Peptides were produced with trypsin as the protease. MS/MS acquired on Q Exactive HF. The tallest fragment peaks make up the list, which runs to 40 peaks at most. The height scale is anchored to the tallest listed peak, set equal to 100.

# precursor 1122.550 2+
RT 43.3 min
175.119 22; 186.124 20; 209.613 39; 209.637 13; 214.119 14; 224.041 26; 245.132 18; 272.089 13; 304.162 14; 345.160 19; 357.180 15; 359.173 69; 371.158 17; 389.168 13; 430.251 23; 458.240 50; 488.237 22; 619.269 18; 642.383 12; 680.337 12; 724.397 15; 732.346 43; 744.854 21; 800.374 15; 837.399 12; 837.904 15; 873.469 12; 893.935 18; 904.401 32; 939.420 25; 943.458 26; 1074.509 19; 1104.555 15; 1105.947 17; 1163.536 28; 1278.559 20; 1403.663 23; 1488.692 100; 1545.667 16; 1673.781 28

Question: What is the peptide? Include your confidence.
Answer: IMNVLGQPIDMKGDIGEEER [secure, 99%]

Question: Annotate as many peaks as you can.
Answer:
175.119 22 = y1+; 186.124 20 = int(KG); 209.613 39 = ?; 209.637 13 = ?; 214.119 14 = int(NV); 224.041 26 = ?; 245.132 18 = b2+; 272.089 13 = ?; 304.162 14 = y2+; 345.160 19 = int(MNV); 357.180 15 = ?; 359.173 69 = b3+; 371.158 17 = ?; 389.168 13 = ?; 430.251 23 = a4+; 458.240 50 = b4+; 488.237 22 = ?; 619.269 18 = y5+; 642.383 12 = ?; 680.337 12 = ?; 724.397 15 = ?; 732.346 43 = y6+; 744.854 21 = y13++; 800.374 15 = y14-NH3++; 837.399 12 = y15++; 837.904 15 = y15++ M+1; 873.469 12 = ?; 893.935 18 = y16++; 904.401 32 = y8+; 939.420 25 = ?; 943.458 26 = y17++; 1074.509 19 = ?; 1104.555 15 = ?; 1105.947 17 = ?; 1163.536 28 = y10+; 1278.559 20 = y11+; 1403.663 23 = ?; 1488.692 100 = y13+; 1545.667 16 = ?; 1673.781 28 = y15+

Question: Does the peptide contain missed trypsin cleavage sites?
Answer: 1 (after K12).

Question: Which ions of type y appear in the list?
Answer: y1, y2, y5, y6, y8, y10, y11, y13, y15, y16 and y17.

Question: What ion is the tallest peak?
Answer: Peak at m/z 1488.692, assigned y13+: the last 13 residues (PIDMKGDIGEEER), charge 1+.

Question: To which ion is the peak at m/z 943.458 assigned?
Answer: Ion y17++ is the peak at m/z 943.458: the last 17 residues (VLGQPIDMKGDIGEEER), charge 2+.